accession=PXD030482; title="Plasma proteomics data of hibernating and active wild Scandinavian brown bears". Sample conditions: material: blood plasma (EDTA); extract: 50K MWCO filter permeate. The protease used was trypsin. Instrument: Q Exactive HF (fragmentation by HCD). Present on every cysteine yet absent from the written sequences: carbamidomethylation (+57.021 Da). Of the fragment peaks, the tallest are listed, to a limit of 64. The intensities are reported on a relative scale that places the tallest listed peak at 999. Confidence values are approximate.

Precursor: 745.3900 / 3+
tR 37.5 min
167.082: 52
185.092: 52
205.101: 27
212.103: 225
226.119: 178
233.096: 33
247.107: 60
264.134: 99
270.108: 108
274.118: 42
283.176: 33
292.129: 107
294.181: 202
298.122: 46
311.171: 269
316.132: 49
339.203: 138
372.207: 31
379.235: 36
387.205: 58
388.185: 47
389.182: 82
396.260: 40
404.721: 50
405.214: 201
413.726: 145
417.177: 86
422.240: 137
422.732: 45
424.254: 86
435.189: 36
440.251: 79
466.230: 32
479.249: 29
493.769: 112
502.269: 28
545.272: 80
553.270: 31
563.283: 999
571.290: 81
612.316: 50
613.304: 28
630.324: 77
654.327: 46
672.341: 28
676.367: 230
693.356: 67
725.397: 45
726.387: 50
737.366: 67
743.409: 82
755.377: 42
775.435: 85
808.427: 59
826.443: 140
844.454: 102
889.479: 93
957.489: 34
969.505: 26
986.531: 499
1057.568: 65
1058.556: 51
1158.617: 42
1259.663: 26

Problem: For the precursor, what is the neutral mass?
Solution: Neutral mass = 3 × (m/z − 1.00728) = 2233.148 Da.

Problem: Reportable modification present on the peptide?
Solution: No, nothing to report.

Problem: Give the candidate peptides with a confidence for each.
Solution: QYLPQLTMTTAPNVLPGDFK (confidence 0.99)

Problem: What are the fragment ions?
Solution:
205.101  int. TM-28
212.103  int. PN
226.119  int. PQ
233.096  int. TM
264.134  a(2)
270.108  int. PGD
274.118  b(2)-18
292.129  b(2)
294.181  y(2)
311.171  int. PNV
339.203  int. LPQ
387.205  b(3)-18
388.185  b(3)-17
405.214  b(3)
417.177  int. PGDF
424.254  int. PNVL
435.189  int. TMTT
440.251  int. PQLT
466.230  y(4)
493.769  y(9)^2+
502.269  b(4)
545.272  y(5)-18
563.283  y(5)
571.290  int. PQLTM
612.316  b(5)-18
613.304  b(5)-17
630.324  b(5)
672.341  int. PQLTMT
676.367  y(6)
725.397  b(6)-18
726.387  b(6)-17
743.409  b(6)
775.435  y(7)
826.443  b(7)-18
844.454  b(7)
889.479  y(8)
957.489  b(8)-18
969.505  y(9)-17
986.531  y(9)
1057.568  y(10)
1158.617  y(11)
1259.663  y(12)

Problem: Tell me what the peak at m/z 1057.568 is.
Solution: The m/z 1057.568 peak is y(10), meaning the last 10 residues (APNVLPGDFK), charge 1+.

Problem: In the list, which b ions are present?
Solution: b2, b3, b4, b5, b6 and b7.

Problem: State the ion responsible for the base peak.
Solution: At m/z 563.283 the ion is y(5), which denotes the last 5 residues (PGDFK), charge 1+.

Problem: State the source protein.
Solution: Fibrinogen alpha chain (A0A452RFM8, Ursus americanus), residues 219 to 238 (shared; other genes: 2).